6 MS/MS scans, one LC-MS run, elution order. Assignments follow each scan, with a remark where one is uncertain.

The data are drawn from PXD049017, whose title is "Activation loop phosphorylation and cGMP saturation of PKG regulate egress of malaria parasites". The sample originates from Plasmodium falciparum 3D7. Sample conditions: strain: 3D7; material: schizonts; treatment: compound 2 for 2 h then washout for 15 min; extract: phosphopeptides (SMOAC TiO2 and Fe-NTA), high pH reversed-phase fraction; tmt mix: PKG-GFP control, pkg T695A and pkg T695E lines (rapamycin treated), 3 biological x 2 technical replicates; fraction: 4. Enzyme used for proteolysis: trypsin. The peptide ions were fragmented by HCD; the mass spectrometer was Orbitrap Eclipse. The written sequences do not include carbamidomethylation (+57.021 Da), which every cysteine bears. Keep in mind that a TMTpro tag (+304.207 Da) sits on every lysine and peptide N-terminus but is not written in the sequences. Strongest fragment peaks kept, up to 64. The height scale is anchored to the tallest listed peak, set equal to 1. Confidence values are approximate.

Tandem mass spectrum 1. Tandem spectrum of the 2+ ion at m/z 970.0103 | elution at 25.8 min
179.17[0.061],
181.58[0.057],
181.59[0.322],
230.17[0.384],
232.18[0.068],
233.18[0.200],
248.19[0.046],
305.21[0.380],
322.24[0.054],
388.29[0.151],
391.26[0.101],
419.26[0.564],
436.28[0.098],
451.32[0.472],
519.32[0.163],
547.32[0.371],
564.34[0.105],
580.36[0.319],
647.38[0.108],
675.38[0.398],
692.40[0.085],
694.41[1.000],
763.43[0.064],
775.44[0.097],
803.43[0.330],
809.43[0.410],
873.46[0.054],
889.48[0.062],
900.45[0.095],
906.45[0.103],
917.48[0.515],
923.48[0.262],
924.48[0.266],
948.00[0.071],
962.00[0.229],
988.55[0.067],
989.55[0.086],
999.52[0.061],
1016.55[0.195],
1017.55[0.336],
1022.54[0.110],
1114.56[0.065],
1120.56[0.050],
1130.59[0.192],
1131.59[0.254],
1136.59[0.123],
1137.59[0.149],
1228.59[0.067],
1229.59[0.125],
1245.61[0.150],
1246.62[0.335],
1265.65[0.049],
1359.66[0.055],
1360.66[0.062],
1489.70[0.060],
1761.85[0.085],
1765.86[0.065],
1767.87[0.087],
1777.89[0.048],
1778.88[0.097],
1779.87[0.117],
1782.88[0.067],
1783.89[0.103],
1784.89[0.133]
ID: NQQQNVNN[Deamidated]NEK (0.99)
Annotated peaks:
179.17[0.061] (?),
181.58[0.057] (?),
181.59[0.322] (?),
230.17[0.384] (?),
232.18[0.068] (?),
233.18[0.200] (?),
248.19[0.046] (?),
305.21[0.380] (cleaved tag),
322.24[0.054] (?),
388.29[0.151] (?),
391.26[0.101] (a1),
419.26[0.564] (b1),
436.28[0.098] (?),
451.32[0.472] (y1),
519.32[0.163] (a2),
547.32[0.371] (b2),
564.34[0.105] (?),
580.36[0.319] (y2),
647.38[0.108] (a3),
675.38[0.398] (b3),
692.40[0.085] (?),
694.41[1.000] (y3),
763.43[0.064] (?),
775.44[0.097] (a4),
803.43[0.330] (b4),
809.43[0.410] (y4),
873.46[0.054] (?),
889.48[0.062] (a5),
900.45[0.095] (b5-NH3),
906.45[0.103] (y5-NH3),
917.48[0.515] (b5),
923.48[0.262] (y5),
924.48[0.266] (y5 isotope),
948.00[0.071] (?),
962.00[0.229] (?),
988.55[0.067] (a6),
989.55[0.086] (?),
999.52[0.061] (b6-NH3),
1016.55[0.195] (b6),
1017.55[0.336] (?),
1022.54[0.110] (y6),
1114.56[0.065] (?),
1120.56[0.050] (?),
1130.59[0.192] (b7),
1131.59[0.254] (b7 isotope),
1136.59[0.123] (y7),
1137.59[0.149] (y7 isotope),
1228.59[0.067] (b8-NH3),
1229.59[0.125] (?),
1245.61[0.150] (b8),
1246.62[0.335] (?),
1265.65[0.049] (?),
1359.66[0.055] (b9),
1360.66[0.062] (b9 isotope),
1489.70[0.060] (?),
1761.85[0.085] (?),
1765.86[0.065] (?),
1767.87[0.087] (?),
1777.89[0.048] (?),
1778.88[0.097] (?),
1779.87[0.117] (?),
1782.88[0.067] (?),
1783.89[0.103] (?),
1784.89[0.133] (?)

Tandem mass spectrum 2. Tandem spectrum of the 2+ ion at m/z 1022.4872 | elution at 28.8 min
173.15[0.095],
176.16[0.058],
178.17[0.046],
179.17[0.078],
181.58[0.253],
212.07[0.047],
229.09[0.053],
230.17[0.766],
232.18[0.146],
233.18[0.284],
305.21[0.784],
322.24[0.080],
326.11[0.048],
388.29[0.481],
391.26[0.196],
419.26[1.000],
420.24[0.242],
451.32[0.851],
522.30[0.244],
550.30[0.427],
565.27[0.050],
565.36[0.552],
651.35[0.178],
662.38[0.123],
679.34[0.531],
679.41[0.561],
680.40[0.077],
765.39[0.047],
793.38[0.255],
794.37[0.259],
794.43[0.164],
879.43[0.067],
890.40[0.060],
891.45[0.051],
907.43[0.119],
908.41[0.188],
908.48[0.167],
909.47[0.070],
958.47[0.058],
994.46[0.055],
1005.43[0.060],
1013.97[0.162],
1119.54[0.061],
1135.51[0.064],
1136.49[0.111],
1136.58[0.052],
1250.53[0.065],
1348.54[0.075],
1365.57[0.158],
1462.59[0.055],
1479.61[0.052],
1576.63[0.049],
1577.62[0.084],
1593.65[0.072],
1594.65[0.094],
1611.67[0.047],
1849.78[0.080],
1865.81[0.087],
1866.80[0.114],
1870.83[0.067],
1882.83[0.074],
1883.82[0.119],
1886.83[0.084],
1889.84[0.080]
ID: NMENN[Deamidated]NNNDNNK (0.70); NMEN[Deamidated]NNNNDNNK (0.25)
Annotated peaks (first sequence):
173.15[0.095] (?),
176.16[0.058] (?),
178.17[0.046] (?),
179.17[0.078] (?),
181.58[0.253] (?),
212.07[0.047] (?),
229.09[0.053] (NN internal),
230.17[0.766] (?),
232.18[0.146] (?),
233.18[0.284] (?),
305.21[0.784] (cleaved tag),
322.24[0.080] (?),
326.11[0.048] (?),
388.29[0.481] (?),
391.26[0.196] (a1),
419.26[1.000] (b1),
420.24[0.242] (?),
451.32[0.851] (y1),
522.30[0.244] (a2),
550.30[0.427] (b2),
565.27[0.050] (?),
565.36[0.552] (y2),
651.35[0.178] (a3),
662.38[0.123] (y3-NH3),
679.34[0.531] (b3),
679.41[0.561] (y3),
680.40[0.077] (?),
765.39[0.047] (a4),
793.38[0.255] (b4),
794.37[0.259] (?),
794.43[0.164] (y4),
879.43[0.067] (?),
890.40[0.060] (b5-H2O),
891.45[0.051] (y5-NH3),
907.43[0.119] (?),
908.41[0.188] (b5),
908.48[0.167] (y5),
909.47[0.070] (?),
958.47[0.058] (?),
994.46[0.055] (?),
1005.43[0.060] (b6-NH3),
1013.97[0.162] (p-NH3++),
1119.54[0.061] (y7-NH3),
1135.51[0.064] (?),
1136.49[0.111] (b7),
1136.58[0.052] (?),
1250.53[0.065] (b8),
1348.54[0.075] (b9-NH3),
1365.57[0.158] (b9),
1462.59[0.055] (b10-NH3),
1479.61[0.052] (b10),
1576.63[0.049] (b11-NH3),
1577.62[0.084] (b11-NH3 isotope),
1593.65[0.072] (b11),
1594.65[0.094] (b11 isotope),
1611.67[0.047] (?),
1849.78[0.080] (?),
1865.81[0.087] (?),
1866.80[0.114] (?),
1870.83[0.067] (?),
1882.83[0.074] (?),
1883.82[0.119] (?),
1886.83[0.084] (?),
1889.84[0.080] (?)

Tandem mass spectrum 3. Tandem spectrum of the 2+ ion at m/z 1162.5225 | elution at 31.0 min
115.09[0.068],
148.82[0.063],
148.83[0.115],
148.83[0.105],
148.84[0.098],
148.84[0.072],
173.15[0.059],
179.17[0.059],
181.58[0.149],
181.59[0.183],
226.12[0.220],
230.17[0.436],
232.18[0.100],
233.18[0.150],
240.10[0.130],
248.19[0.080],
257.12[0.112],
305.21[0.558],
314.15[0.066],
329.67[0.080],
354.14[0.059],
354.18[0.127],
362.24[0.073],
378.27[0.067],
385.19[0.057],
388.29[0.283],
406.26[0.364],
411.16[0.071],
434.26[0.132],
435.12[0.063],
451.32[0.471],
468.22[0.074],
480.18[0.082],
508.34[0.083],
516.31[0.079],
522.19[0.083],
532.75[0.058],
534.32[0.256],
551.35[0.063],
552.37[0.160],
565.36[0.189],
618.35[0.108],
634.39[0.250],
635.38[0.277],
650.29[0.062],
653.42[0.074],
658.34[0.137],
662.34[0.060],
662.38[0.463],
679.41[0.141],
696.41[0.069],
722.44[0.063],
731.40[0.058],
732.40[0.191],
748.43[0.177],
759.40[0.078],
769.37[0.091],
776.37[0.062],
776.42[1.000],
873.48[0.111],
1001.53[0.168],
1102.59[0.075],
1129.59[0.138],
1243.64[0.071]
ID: ENNNNNNNS[Phospho]NNMNK as its M+1 isotope (0.75)
Annotated peaks:
115.09[0.068] (?),
148.82[0.063] (?),
148.83[0.115] (?),
148.83[0.105] (?),
148.84[0.098] (?),
148.84[0.072] (?),
173.15[0.059] (?),
179.17[0.059] (?),
181.58[0.149] (?),
181.59[0.183] (?),
226.12[0.220] (?),
230.17[0.436] (?),
232.18[0.100] (?),
233.18[0.150] (?),
240.10[0.130] (?),
248.19[0.080] (?),
257.12[0.112] (?),
305.21[0.558] (cleaved tag),
314.15[0.066] (?),
329.67[0.080] (?),
354.14[0.059] (?),
354.18[0.127] (?),
362.24[0.073] (?),
378.27[0.067] (?),
385.19[0.057] (?),
388.29[0.283] (?),
406.26[0.364] (a1),
411.16[0.071] (?),
434.26[0.132] (b1),
435.12[0.063] (?),
451.32[0.471] (y1),
468.22[0.074] (?),
480.18[0.082] (?),
508.34[0.083] (?),
516.31[0.079] (?),
522.19[0.083] (?),
532.75[0.058] (?),
534.32[0.256] (?),
551.35[0.063] (?),
552.37[0.160] (?),
565.36[0.189] (y2),
618.35[0.108] (?),
634.39[0.250] (?),
635.38[0.277] (?),
650.29[0.062] (?),
653.42[0.074] (?),
658.34[0.137] (?),
662.34[0.060] (b3),
662.38[0.463] (?),
679.41[0.141] (?),
696.41[0.069] (y3),
722.44[0.063] (?),
731.40[0.058] (?),
732.40[0.191] (?),
748.43[0.177] (?),
759.40[0.078] (?),
769.37[0.091] (?),
776.37[0.062] (?),
776.42[1.000] (?),
873.48[0.111] (?),
1001.53[0.168] (?),
1102.59[0.075] (?),
1129.59[0.138] (?),
1243.64[0.071] (?)

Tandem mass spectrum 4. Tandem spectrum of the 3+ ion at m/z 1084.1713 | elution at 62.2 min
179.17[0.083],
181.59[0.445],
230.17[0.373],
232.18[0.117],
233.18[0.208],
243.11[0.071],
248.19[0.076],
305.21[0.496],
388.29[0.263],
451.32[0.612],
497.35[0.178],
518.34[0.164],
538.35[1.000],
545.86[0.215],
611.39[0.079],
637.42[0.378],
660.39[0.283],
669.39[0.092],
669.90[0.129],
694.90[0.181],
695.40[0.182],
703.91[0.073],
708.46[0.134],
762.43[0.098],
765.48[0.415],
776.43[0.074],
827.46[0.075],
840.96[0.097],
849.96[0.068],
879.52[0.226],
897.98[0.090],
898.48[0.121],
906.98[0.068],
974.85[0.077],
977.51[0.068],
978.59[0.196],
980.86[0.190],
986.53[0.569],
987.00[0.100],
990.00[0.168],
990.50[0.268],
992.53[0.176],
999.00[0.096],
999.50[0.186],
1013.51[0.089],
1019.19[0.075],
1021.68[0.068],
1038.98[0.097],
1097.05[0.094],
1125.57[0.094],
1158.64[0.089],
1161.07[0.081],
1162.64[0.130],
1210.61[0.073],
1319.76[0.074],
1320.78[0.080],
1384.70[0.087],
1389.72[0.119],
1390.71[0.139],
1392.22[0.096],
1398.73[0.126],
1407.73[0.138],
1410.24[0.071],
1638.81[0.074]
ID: GRKAS[Phospho]NDSY[Phospho]ENS[Phospho]DVNGAVSK (0.90); GRKAS[Phospho]NDS[Phospho]YENS[Phospho]DVNGAVSK (0.10)
Annotated peaks (first sequence):
179.17[0.083] (?),
181.59[0.445] (?),
230.17[0.373] (?),
232.18[0.117] (?),
233.18[0.208] (?),
243.11[0.071] (NGA internal),
248.19[0.076] (?),
305.21[0.496] (cleaved tag),
388.29[0.263] (?),
451.32[0.612] (y1),
497.35[0.178] (?),
518.34[0.164] (b2),
538.35[1.000] (y2),
545.86[0.215] (b5-H3PO4++),
611.39[0.079] (?),
637.42[0.378] (y3),
660.39[0.283] (b7-H3PO4++),
669.39[0.092] (?),
669.90[0.129] (?),
694.90[0.181] (?),
695.40[0.182] (?),
703.91[0.073] (b8-H3PO4++),
708.46[0.134] (y4),
762.43[0.098] (?),
765.48[0.415] (y5),
776.43[0.074] (?),
827.46[0.075] (?),
840.96[0.097] (?),
849.96[0.068] (?),
879.52[0.226] (y6),
897.98[0.090] (?),
898.48[0.121] (?),
906.98[0.068] (?),
974.85[0.077] (?),
977.51[0.068] (?),
978.59[0.196] (y7),
980.86[0.190] (?),
986.53[0.569] (?),
987.00[0.100] (?),
990.00[0.168] (?),
990.50[0.268] (?),
992.53[0.176] (?),
999.00[0.096] (?),
999.50[0.186] (?),
1013.51[0.089] (?),
1019.19[0.075] (?),
1021.68[0.068] (b4),
1038.98[0.097] (?),
1097.05[0.094] (?),
1125.57[0.094] (?),
1158.64[0.089] (?),
1161.07[0.081] (?),
1162.64[0.130] (y9-H3PO4),
1210.61[0.073] (?),
1319.76[0.074] (b7-H3PO4),
1320.78[0.080] (?),
1384.70[0.087] (?),
1389.72[0.119] (?),
1390.71[0.139] (?),
1392.22[0.096] (?),
1398.73[0.126] (?),
1407.73[0.138] (?),
1410.24[0.071] (?),
1638.81[0.074] (?)

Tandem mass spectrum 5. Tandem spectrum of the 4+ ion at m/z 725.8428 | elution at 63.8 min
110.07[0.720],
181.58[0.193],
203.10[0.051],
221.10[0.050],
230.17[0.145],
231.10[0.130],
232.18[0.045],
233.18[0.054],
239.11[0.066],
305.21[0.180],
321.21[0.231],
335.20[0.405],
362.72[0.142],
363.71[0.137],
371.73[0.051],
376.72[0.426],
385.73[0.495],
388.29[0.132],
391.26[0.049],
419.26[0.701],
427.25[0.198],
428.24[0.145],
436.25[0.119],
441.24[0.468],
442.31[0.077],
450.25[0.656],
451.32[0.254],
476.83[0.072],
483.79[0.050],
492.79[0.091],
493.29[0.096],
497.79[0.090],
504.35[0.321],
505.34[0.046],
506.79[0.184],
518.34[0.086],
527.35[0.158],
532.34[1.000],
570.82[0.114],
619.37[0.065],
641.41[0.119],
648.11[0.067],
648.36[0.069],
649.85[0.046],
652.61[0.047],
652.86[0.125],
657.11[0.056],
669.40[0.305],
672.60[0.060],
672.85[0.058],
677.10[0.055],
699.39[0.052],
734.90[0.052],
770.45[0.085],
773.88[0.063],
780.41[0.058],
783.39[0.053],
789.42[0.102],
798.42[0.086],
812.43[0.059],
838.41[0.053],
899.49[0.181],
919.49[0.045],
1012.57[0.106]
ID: NIHTEIQS[Phospho]CS[Phospho]DTS[Phospho]KK (0.85)
Annotated peaks:
110.07[0.720] (H immonium),
181.58[0.193] (?),
203.10[0.051] (TE-CO internal),
221.10[0.050] (HT-H2O internal),
230.17[0.145] (?),
231.10[0.130] (TE internal),
232.18[0.045] (?),
233.18[0.054] (?),
239.11[0.066] (HT internal),
305.21[0.180] (cleaved tag),
321.21[0.231] (?),
335.20[0.405] (b3++),
362.72[0.142] (?),
363.71[0.137] (?),
371.73[0.051] (?),
376.72[0.426] (b4-H2O++),
385.73[0.495] (b4++),
388.29[0.132] (?),
391.26[0.049] (a1),
419.26[0.701] (b1),
427.25[0.198] (?),
428.24[0.145] (?),
436.25[0.119] (?),
441.24[0.468] (b5-H2O++),
442.31[0.077] (y2++),
450.25[0.656] (b5++),
451.32[0.254] (y1),
476.83[0.072] (y3-H3PO4++),
483.79[0.050] (?),
492.79[0.091] (?),
493.29[0.096] (?),
497.79[0.090] (b6-H2O++),
504.35[0.321] (a2),
505.34[0.046] (?),
506.79[0.184] (b6++),
518.34[0.086] (?),
527.35[0.158] (y4-H3PO4++),
532.34[1.000] (b2),
570.82[0.114] (b7++),
619.37[0.065] (?),
641.41[0.119] (a3),
648.11[0.067] (?),
648.36[0.069] (?),
649.85[0.046] (?),
652.61[0.047] (?),
652.86[0.125] (?),
657.11[0.056] (?),
669.40[0.305] (b3),
672.60[0.060] (?),
672.85[0.058] (?),
677.10[0.055] (?),
699.39[0.052] (?),
734.90[0.052] (?),
770.45[0.085] (b4),
773.88[0.063] (?),
780.41[0.058] (?),
783.39[0.053] (?),
789.42[0.102] (?),
798.42[0.086] (?),
812.43[0.059] (?),
838.41[0.053] (?),
899.49[0.181] (b5),
919.49[0.045] (?),
1012.57[0.106] (b6)

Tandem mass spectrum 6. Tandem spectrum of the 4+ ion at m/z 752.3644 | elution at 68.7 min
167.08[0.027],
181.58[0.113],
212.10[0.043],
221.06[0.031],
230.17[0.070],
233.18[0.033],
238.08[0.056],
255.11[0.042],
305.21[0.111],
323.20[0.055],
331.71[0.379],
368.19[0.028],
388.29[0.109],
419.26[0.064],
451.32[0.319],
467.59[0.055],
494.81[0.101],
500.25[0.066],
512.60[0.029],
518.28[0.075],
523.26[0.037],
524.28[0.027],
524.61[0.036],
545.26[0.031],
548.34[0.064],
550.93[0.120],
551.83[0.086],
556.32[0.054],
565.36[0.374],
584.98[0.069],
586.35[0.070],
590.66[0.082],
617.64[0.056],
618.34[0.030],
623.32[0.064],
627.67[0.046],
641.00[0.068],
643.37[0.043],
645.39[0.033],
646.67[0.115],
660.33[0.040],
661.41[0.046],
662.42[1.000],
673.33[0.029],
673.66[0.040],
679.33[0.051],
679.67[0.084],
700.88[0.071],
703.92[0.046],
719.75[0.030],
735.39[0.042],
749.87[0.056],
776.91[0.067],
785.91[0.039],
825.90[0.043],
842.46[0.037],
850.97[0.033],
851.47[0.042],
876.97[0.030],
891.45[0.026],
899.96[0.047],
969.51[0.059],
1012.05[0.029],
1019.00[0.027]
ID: NHKNS[Phospho]NDS[Phospho]TLS[Phospho]QGLPNK (0.65); NHKNS[Phospho]NDST[Phospho]LS[Phospho]QGLPNK (0.30); NHKNS[Phospho]NDS[Phospho]T[Phospho]LSQGLPNK (0.05)
Annotated peaks (first sequence):
167.08[0.027] (?),
181.58[0.113] (?),
212.10[0.043] (PN internal),
221.06[0.031] (?),
230.17[0.070] (?),
233.18[0.033] (?),
238.08[0.056] (?),
255.11[0.042] (?),
305.21[0.111] (cleaved tag),
323.20[0.055] (y3-NH3++),
331.71[0.379] (y3++),
368.19[0.028] (?),
388.29[0.109] (?),
419.26[0.064] (b1),
451.32[0.319] (y1),
467.59[0.055] (?),
494.81[0.101] (b3++),
500.25[0.066] (b7+++),
512.60[0.029] (?),
518.28[0.075] (?),
523.26[0.037] (?),
524.28[0.027] (?),
524.61[0.036] (?),
545.26[0.031] (?),
548.34[0.064] (y2-NH3),
550.93[0.120] (?),
551.83[0.086] (b4++),
556.32[0.054] (b2),
565.36[0.374] (y2),
584.98[0.069] (?),
586.35[0.070] (b5-H3PO4++),
590.66[0.082] (?),
617.64[0.056] (?),
618.34[0.030] (?),
623.32[0.064] (?),
627.67[0.046] (?),
641.00[0.068] (?),
643.37[0.043] (b6-H3PO4++),
645.39[0.033] (y3-NH3),
646.67[0.115] (?),
660.33[0.040] (?),
661.41[0.046] (?),
662.42[1.000] (y3),
673.33[0.029] (?),
673.66[0.040] (?),
679.33[0.051] (?),
679.67[0.084] (?),
700.88[0.071] (b7-H3PO4++),
703.92[0.046] (?),
719.75[0.030] (?),
735.39[0.042] (?),
749.87[0.056] (b7++),
776.91[0.067] (?),
785.91[0.039] (?),
825.90[0.043] (?),
842.46[0.037] (?),
850.97[0.033] (?),
851.47[0.042] (?),
876.97[0.030] (?),
891.45[0.026] (b10-H3PO4++),
899.96[0.047] (?),
969.51[0.059] (?),
1012.05[0.029] (?),
1019.00[0.027] (?)